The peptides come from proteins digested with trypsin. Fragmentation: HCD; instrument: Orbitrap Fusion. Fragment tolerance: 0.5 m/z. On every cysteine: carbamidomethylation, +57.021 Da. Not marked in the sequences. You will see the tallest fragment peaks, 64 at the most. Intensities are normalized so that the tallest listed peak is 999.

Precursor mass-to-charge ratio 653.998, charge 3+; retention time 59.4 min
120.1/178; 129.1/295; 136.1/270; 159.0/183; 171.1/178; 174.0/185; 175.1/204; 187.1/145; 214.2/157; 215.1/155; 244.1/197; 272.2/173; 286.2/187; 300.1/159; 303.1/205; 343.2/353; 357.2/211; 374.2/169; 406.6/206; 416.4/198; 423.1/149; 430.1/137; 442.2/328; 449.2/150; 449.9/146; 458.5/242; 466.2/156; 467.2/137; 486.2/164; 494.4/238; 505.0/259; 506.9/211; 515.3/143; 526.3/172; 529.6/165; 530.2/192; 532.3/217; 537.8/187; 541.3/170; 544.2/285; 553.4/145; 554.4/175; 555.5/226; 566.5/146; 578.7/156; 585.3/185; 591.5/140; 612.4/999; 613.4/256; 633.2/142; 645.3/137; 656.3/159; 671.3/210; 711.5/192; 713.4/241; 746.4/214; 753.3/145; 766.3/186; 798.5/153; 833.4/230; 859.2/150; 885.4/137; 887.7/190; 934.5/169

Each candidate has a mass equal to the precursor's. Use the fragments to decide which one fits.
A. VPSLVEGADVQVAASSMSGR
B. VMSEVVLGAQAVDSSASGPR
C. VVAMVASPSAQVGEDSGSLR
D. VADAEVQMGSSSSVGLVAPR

Best fit: D

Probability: 99%
Peaks accounted for: y(1) = 175.1, y(2) = 272.2, y(3) = 343.2, y(4) = 442.2, y(5) = 555.5, y(6) = 612.4, y(7) = 711.5, y(8) = 798.5, y(11)++ = 530.2, b(2) = 171.1, b(3) = 286.2, b(4) = 357.2, b(5) = 486.2, b(6) = 585.3, b(7) = 713.4, y(6) isotope = 613.4